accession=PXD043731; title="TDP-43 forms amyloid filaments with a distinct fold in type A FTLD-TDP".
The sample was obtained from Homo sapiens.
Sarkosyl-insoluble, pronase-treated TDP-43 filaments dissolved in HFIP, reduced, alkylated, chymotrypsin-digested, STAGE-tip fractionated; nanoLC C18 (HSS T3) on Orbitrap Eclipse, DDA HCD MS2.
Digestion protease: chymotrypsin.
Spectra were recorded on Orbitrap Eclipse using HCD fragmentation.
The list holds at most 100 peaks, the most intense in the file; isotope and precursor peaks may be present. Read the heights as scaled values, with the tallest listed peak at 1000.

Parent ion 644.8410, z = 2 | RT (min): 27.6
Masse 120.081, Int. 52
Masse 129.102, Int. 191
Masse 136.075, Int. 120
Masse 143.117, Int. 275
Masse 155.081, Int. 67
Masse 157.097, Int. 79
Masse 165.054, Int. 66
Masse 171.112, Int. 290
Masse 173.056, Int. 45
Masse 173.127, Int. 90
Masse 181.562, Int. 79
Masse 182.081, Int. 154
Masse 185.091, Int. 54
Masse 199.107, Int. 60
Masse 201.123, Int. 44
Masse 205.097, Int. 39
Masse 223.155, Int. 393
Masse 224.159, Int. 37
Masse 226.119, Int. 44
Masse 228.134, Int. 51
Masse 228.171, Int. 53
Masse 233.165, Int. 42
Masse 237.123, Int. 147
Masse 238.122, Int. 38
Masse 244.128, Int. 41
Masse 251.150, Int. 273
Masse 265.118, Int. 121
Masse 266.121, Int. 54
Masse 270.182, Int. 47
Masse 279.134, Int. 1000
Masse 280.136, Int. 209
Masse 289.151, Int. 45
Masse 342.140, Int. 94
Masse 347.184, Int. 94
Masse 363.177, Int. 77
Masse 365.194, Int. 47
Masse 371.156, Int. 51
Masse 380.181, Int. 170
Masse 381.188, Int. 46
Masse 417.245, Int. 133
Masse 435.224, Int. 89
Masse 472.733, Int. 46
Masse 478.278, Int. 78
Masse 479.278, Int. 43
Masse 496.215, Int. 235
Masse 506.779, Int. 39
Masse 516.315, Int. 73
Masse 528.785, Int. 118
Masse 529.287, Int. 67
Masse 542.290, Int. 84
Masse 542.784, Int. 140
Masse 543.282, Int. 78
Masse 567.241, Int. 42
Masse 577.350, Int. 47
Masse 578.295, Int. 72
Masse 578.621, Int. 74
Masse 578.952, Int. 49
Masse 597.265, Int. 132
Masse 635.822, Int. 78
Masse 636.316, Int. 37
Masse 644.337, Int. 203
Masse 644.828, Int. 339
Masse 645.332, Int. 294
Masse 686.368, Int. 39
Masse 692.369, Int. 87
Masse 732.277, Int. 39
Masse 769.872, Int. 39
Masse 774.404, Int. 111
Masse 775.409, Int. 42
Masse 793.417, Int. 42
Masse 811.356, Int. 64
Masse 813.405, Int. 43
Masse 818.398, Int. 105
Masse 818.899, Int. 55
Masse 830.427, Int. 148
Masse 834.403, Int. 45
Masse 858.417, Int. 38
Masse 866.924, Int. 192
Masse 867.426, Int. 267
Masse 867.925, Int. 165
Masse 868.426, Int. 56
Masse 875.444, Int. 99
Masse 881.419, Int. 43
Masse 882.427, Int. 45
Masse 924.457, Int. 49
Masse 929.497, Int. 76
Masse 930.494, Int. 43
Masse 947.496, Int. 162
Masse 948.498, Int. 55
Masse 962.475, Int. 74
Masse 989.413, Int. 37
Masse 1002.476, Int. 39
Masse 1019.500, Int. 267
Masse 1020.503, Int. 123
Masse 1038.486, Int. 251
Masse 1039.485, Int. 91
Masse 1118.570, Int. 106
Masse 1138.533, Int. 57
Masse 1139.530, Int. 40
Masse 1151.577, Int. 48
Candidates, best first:
1) AVVGSTEEVKVGN - 0.99
Share of listed intensity explained: 17%
Bonds covered: 8 of 12
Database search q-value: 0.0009
Source protein: Septin-8 (SEPTIN8, Q92599)
Observed mass: 1287.667 Da
Residues the ladder does not order: A1-V2, V11-N13
Labelled peaks:
mz,ion
143.117,a2
171.112,b2
173.056,y2-NH3
270.182,b3
289.151,y3
417.245,y4
472.733,y9-H2O++
516.315,y5
774.404,y7
775.409,y7 isotope
858.417,y8-NH3
875.444,y8
962.475,y9
1002.476,y10-NH3
1019.500,y10
1020.503,y10 isotope
1118.570,y11